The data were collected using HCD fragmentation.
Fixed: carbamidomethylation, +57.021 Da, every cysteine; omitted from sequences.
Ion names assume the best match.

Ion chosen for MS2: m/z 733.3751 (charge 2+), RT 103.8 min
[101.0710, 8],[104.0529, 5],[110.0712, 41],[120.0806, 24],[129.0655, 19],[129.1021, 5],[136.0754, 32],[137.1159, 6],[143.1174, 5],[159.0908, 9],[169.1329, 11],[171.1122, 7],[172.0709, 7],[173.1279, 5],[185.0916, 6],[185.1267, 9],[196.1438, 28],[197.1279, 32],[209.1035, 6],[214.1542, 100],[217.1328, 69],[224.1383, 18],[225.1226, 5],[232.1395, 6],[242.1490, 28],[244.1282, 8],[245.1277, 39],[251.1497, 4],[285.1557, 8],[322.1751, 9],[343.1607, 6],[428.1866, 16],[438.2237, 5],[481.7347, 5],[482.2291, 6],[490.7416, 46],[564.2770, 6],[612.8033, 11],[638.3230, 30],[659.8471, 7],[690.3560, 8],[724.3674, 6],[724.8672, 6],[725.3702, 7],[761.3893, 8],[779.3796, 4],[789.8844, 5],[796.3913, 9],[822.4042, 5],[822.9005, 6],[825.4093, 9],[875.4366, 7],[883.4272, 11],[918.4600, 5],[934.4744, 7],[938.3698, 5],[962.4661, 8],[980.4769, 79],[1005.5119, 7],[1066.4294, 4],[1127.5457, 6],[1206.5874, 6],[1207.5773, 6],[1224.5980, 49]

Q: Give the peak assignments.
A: 428.1866: y4; 638.3230: y6 +PL; 796.3913: y8 +GT; 883.4272: y9 +S; 980.4769: y10 +P; 490.7416: y10++; 1127.5457: y11 +F; 564.2770: y11++; 1224.5980: y12 +P; 612.8033: y12++; 242.1490: b2 +QI; 962.4661: y10-H2O; 481.7347: y10-H2O++; 482.2291: y10-NH3++; 1206.5874: y12-H2O; 1207.5773: y12-NH3; 224.1383: b2-H2O; 225.1226: b2-NH3; 322.1751: b3-NH3; 101.0710: a1; 214.1542: a2; 724.3674: prec-H2O++; 724.8672: prec-NH3++; 185.0916: internal-PS; 209.1035: internal-HA; 217.1328: internal-PF-CO; 245.1277: internal-PF; 251.1497: internal-LH; 343.1607: internal-PSGT; 110.0712: immonium H; 120.0806: immonium F; 725.3702: prec-NH3++ 13C

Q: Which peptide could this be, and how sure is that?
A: {"QIPFPSGTPLHANS": "confident, 99%"}

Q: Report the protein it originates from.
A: Aminoacyl tRNA synthase complex-interacting multifunctional protein 1 (AIMP1, Q12904), residues 77 to 90.

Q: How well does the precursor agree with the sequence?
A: The calculated m/z equals 733.3753; accordingly, the error equals -0.3 ppm.

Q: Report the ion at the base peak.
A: The signal at m/z 214.1542 is annotated a2: the first 2 residues (QI), charge 1+, minus CO.